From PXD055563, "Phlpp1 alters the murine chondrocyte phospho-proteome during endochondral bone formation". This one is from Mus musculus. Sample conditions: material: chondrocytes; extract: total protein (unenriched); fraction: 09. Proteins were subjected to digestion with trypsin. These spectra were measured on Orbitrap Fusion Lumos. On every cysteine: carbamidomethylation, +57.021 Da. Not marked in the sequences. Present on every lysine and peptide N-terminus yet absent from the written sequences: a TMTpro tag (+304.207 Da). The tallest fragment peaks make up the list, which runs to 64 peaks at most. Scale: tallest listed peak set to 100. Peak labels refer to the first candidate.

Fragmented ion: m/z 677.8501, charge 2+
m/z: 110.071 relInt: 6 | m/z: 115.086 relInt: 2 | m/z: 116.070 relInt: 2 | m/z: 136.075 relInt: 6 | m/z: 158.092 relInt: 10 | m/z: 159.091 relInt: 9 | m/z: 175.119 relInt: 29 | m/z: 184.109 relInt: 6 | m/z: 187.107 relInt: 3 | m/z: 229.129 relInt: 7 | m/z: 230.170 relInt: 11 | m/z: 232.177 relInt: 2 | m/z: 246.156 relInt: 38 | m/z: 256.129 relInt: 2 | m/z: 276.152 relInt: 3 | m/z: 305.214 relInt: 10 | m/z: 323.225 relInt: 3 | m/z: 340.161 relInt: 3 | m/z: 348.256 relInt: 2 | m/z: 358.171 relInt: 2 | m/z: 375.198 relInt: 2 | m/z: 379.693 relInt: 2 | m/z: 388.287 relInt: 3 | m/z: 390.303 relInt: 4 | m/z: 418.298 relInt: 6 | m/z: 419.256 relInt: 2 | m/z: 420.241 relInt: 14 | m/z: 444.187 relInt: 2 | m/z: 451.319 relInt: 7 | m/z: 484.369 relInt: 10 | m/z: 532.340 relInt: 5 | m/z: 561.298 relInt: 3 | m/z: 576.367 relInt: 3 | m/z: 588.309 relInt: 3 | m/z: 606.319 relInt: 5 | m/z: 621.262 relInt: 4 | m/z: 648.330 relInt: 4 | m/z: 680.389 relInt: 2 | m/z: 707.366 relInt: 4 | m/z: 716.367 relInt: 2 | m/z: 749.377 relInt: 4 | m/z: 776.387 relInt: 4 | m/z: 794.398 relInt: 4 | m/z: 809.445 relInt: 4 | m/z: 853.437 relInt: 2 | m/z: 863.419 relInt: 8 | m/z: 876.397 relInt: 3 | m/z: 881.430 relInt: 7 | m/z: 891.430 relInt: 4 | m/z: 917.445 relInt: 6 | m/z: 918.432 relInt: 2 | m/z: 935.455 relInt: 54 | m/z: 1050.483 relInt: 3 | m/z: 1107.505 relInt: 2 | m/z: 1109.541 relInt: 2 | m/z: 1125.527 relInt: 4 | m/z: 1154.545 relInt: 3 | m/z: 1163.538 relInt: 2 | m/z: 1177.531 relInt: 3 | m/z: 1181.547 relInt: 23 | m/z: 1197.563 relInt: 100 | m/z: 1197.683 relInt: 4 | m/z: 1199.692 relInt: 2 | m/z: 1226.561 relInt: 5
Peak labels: 175.119 -> y1, 246.156 -> y2, 375.198 -> y3, 561.298 -> y5, 648.330 -> y6, 749.377 -> y7, 935.455 -> y8, 420.241 -> b1, 606.319 -> b2, 707.366 -> b3, 794.398 -> b4, 881.430 -> b5, 1109.541 -> b7, 158.092 -> y1-NH3, 229.129 -> y2-NH3, 358.171 -> y3-NH3, 917.445 -> y8-H2O, 918.432 -> y8-NH3, 588.309 -> b2-H2O, 776.387 -> b4-H2O, 863.419 -> b5-H2O, 853.437 -> a5, 187.107 -> int(SV), 159.091 -> imm W, 305.214 -> whole tag
Candidates:
1. DWTSSVEAR - 99%
Formula: C52[13C]7H92N14[15N]2O20 | Monoisotopic mass: 1353.6849 Da | Intensity explained: 47% | Bond coverage: 8 of 8 | Source protein: 182 kDa tankyrase-1-binding protein (Tnks1bp1, P58871) | Protein's organism: Mus musculus | Precursor neutral mass: 1353.686 Da | Residues whose order the peaks leave open: none